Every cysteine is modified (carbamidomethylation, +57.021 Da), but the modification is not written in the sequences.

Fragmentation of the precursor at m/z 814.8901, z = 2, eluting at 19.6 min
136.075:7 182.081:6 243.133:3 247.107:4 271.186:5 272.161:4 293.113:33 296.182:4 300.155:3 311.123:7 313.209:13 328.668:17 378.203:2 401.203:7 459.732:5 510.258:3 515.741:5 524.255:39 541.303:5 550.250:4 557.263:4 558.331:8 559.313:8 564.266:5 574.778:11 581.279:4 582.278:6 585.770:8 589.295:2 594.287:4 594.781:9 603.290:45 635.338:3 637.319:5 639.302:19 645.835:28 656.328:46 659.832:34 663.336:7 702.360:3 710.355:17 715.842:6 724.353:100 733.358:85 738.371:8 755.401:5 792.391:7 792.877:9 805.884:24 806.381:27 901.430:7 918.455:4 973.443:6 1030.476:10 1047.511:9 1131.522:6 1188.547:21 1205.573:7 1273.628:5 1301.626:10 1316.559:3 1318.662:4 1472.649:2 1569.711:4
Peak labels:
imm(Y)	136.075
y1	182.081
int IE	243.133
int TGI	272.161
y2-H2O	293.113
b2-NH3	296.182
int GIE	300.155
y2	311.123
b2	313.209
b6^2	378.203
int ETGI	401.203
b7^2	459.732
b8-NH3^2	515.741
b8^2	524.255
b4	541.303
y5-H2O	564.266
b9^2	574.778
y5	582.278
b10-H2O^2	594.287
b10-NH3^2	594.781
b10^2	603.290
b5-NH3	639.302
b5	656.328
b11^2	659.832
b12-NH3^2	715.842
b12^2	724.353
b6-NH3	738.371
b6	755.401
p-H2O^2	805.884
p-NH3^2	806.381
b7-NH3	901.430
b7	918.455
y8	973.443
b8-NH3	1030.476
b8	1047.511
b9-NH3	1131.522
b10-NH3	1188.547
b10	1205.573
b11-NH3	1301.626
y11	1316.559
b11	1318.662
Best candidate: RRPMDVYETGIEY - very high
Modified residues: none | Molecular formula: C71H109N19O23S | Calculated monoisotopic mass: 1627.7664 Da | Precursor mass error: -0.5 ppm | Matched intensity: 70% | Bonds covered: 10 of 12 | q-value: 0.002 | Precursor neutral mass: 1627.766 Da | Order not shown by the fragments: P3-M4

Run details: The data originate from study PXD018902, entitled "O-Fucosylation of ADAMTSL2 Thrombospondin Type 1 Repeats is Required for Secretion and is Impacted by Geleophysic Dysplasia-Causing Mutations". Source organism: Mus musculus. Experimental condition: strain: HEK293T (expression host); material: purified recombinant ADAMTSL2-Myc-6xHis protein. Protease used: chymotrypsin. Spectra were recorded on Q Exactive using HCD fragmentation.